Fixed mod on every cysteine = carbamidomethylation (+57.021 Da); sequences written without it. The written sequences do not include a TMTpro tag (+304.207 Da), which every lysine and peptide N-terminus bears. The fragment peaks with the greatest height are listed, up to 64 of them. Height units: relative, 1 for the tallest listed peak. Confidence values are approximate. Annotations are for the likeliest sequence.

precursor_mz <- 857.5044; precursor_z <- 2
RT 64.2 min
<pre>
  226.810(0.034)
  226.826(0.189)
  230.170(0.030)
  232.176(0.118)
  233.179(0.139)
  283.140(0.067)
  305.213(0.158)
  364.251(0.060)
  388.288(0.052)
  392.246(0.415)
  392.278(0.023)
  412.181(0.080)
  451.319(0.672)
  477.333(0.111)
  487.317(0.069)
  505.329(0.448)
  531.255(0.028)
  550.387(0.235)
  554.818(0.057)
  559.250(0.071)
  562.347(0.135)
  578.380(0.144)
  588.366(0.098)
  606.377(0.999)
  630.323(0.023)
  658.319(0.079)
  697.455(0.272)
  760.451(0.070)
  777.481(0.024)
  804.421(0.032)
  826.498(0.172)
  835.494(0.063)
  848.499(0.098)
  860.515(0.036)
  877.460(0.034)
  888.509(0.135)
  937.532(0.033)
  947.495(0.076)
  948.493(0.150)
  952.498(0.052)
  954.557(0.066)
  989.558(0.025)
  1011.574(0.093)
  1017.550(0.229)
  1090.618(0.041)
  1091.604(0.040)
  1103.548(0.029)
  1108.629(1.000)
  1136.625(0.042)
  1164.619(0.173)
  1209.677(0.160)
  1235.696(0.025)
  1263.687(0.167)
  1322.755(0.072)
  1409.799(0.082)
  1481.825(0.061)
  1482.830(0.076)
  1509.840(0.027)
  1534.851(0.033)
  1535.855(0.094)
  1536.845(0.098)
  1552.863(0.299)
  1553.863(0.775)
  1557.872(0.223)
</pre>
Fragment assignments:
mz,ion
283.140,int PGQ
305.213,whole tag
364.251,a1
392.246,b1
412.181,int PGQE
451.319,y1
477.333,a2
487.317,b2-H2O
505.329,b2
550.387,y2
554.818,y7^2+
559.250,int PGQEF
578.380,a3
588.366,b3-H2O
606.377,b3
658.319,int PGQEFV
697.455,y3
760.451,b5
826.498,y4
848.499,parent-H2O^2+
860.515,a6
888.509,b6
937.532,y5-NH3
954.557,y5
989.558,a7
1011.574,y6
1017.550,b7
1090.618,y7-H2O
1091.604,y7-NH3
1108.629,y7
1136.625,a8
1164.619,b8
1209.677,y8
1235.696,a9
1263.687,b9
1322.755,y9
Top hit: SLTPGQEFVK 0.99
Modified residues: only the fixed ones
Formula: C66[13C]14H130N14[15N]4O22
Bond coverage: 9 of 9
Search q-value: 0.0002
Precursor neutral mass: 1712.994 Da
Order not shown by the fragments: none

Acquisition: Proteolysis was carried out with trypsin. The instrument used was Orbitrap Fusion Lumos.